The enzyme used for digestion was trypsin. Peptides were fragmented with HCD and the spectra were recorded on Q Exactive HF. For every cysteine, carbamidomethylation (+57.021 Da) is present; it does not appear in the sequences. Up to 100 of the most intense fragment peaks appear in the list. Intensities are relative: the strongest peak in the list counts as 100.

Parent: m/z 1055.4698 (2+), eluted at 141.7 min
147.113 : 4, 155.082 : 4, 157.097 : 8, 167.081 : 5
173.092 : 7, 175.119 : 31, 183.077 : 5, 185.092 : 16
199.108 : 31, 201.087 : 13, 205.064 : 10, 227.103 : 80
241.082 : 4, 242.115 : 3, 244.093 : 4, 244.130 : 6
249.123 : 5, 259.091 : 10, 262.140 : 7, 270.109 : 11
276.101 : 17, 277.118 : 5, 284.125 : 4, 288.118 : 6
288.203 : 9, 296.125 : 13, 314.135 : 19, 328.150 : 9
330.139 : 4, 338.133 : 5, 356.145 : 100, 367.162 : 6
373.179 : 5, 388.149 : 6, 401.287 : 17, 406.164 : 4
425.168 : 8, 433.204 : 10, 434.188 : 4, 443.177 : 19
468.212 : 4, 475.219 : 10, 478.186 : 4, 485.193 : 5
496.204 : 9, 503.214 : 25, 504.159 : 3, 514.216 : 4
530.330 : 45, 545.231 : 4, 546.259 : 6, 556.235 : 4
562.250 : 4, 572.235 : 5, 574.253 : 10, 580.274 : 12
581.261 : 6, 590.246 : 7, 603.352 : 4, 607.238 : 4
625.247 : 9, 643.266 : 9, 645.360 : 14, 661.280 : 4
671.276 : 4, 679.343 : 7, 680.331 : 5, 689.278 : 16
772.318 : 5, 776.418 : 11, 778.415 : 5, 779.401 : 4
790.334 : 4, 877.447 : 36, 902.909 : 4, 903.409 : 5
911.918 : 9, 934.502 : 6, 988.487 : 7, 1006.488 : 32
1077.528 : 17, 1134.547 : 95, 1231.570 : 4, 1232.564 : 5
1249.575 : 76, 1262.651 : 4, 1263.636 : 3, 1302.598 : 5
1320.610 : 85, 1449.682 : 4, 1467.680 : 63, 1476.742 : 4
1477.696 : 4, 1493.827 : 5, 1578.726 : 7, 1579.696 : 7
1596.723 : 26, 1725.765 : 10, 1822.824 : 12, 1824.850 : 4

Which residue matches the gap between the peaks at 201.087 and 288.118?
The residue matching the gap of 87.031 is serine (S), residue mass 87.032.

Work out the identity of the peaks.
175.119 is y1+, 288.203 is y2+, 401.287 is y3+, 530.330 is y4+, 645.360 is y5+, 877.447 is y7+, 1006.488 is y8+, 1077.528 is y9+, 1134.547 is y10+, 1249.575 is y11+, 1320.610 is y12+, 1467.680 is y13+, 1596.723 is y14+, 1725.765 is y15+, 1822.824 is y16+, 911.918 is y16++, 201.087 is b2+, 288.118 is b3+, 514.216 is b5+, 988.487 is y8-H2O+, 1231.570 is y11-H2O+, 1302.598 is y12-H2O+, 1449.682 is y13-H2O+, 1578.726 is y14-H2O+, 1579.696 is y14-NH3+, 902.909 is y16-H2O++, 183.077 is b2-H2O+, 270.109 is b3-H2O+, 367.162 is b4-H2O+, 496.204 is b5-H2O+, 625.247 is b6-H2O+, 772.318 is b7-H2O+, 173.092 is a2+, 157.097 is internal SP-CO, 167.081 is internal SP-H2O, 185.092 is internal SP, 199.108 is internal PE-CO, 227.103 is internal PE, 241.082 is internal EE-H2O, 244.093 is internal ADG, 249.123 is internal EF-CO, 259.091 is internal EE, 277.118 is internal EF, 296.125 is internal SPE-H2O, 314.135 is internal SPE, 338.133 is internal PEE-H2O, 356.145 is internal PEE, 388.149 is internal EEF-H2O, 406.164 is internal EEF, 443.177 is internal SPEE, 503.214 is internal PEEF, 574.253 is internal PEEFA, 689.278 is internal PEEFAD, 903.409 is y16-H2O++ iso1, 1232.564 is y11-H2O+ iso1

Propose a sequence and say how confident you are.
EASPEEFADGAETMDELLR (prob. 0.99)
Another precursor seems to contribute: GM(+15.99)AMNLDVDNVGVVVFGNDK (2+, m/z 1055.50): 147.113 is y1+, 205.064 is b2+, 262.140 is y2+, 276.101 is b3+, 433.204 is y4+, 580.274 is y5+, 679.343 is y6+, 778.415 is y7+, 934.502 is y9+, 1476.742 is y14+